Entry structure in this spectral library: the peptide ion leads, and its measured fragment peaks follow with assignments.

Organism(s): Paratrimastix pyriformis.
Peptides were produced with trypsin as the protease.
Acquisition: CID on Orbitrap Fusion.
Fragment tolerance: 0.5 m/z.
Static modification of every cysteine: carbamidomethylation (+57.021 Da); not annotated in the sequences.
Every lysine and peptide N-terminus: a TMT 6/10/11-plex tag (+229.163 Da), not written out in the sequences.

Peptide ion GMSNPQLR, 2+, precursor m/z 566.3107
175.11 10 y1
226.18 12
230.23 8
271.29 6 y2-NH3
287.23 7 b1
288.26 4 y2
294.24 2
336.32 2
339.30 3
343.38 2
349.72 2
358.75 12
367.23 6
390.35 7 a2
405.24 2
414.24 12 y7-H2O++
415.08 2
418.21 11 b2
422.79 4
436.23 2
448.22 2
453.30 2
461.22 3
470.79 2
477.25 2 a3
479.22 10
496.34 12 y4-NH3
505.30 10 b3
513.29 19 y4
522.46 6
535.34 2
540.65 3
543.29 2
544.24 2
545.28 8
548.51 2
551.33 4
556.54 2
557.55 44 precursor-H2O++
558.74 2
574.11 3
591.33 5 a4
601.24 5 b4-H2O
610.32 5 y5-NH3
619.35 100 b4
627.43 6 y5
701.24 2
714.40 16 y6
716.41 3 b5
733.64 2
772.29 2
816.50 5 a6
844.46 42 b6
845.61 10 b6 13C
902.51 17
913.56 2
929.69 7
957.66 25 b7
959.40 5
973.52 9
974.50 10
975.45 8
976.56 85
977.73 20
Confidence: near certain, 99%